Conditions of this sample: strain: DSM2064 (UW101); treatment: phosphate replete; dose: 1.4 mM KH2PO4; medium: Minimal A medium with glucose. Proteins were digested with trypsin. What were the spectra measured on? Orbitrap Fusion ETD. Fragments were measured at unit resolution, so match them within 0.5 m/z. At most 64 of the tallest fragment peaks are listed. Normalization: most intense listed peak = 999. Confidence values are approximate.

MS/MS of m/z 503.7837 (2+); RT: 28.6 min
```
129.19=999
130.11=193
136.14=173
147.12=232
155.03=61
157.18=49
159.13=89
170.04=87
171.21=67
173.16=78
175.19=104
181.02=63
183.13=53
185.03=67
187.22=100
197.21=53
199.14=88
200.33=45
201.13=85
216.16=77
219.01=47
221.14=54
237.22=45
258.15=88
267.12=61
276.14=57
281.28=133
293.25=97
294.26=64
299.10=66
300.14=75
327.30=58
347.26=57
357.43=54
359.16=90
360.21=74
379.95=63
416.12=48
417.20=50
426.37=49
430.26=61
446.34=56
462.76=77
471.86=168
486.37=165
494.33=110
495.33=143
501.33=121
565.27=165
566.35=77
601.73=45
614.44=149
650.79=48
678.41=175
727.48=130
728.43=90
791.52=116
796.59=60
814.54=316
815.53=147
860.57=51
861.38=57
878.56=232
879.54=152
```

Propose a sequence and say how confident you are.
KSLIAM(ox)AEK
Probability: 0.99

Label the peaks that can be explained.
{"y1-H2O": 129.19, "y8": 878.56, "y1": 147.12, "y6": 678.41, "y5": 565.27, "y8 M+1": 879.54, "y7": 791.52, "y4": 494.33, "y2-H2O": 258.15, "b2-NH3": 199.14, "y5 M+1": 566.35, "b2": 216.16, "y3": 347.26, "y2": 276.14}

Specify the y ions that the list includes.
y1, y2, y3, y4, y5, y6, y7 and y8.